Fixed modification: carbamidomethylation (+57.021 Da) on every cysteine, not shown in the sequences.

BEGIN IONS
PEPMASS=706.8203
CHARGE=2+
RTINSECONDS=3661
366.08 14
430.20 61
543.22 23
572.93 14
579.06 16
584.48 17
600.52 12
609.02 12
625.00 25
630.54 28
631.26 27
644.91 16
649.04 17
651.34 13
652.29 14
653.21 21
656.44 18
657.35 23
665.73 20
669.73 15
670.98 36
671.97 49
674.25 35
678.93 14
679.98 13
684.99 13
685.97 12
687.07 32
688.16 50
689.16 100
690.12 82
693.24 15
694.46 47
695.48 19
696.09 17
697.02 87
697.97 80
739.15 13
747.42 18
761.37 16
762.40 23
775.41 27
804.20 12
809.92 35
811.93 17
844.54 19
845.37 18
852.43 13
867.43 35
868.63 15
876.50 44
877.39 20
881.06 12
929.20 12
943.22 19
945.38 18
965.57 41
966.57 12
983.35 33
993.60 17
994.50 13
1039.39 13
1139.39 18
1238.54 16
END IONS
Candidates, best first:
#1 DEEYDSMLGVVR (99%)
Formula: C59H93N15O23S
Calculated monoisotopic mass: 1411.6289 Da
Error: -2.1 ppm
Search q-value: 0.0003
Matched peaks:
| m/z | ion |
|---|---|
| 430.20 | y4 |
| 876.50 | y8 |
| 674.25 | y6 |
| 983.35 | b8 |
| 543.22 | y5 |
| 657.35 | y6-17 |
| 877.39 | y8 13C |
| 1139.39 | b10 |
| 761.37 | y7 |
| 1238.54 | b11 |
| 652.29 | b5 |
| 1039.39 | y9 |
| 739.15 | b6 |

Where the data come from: Only two runs are present: one labelled as a control and one labelled 'PDSSalt', probably a salt treatment or a different sample type. Cleaved with trypsin. Fragmentation method: CID. Fragment m/z values are accurate only to about 0.5.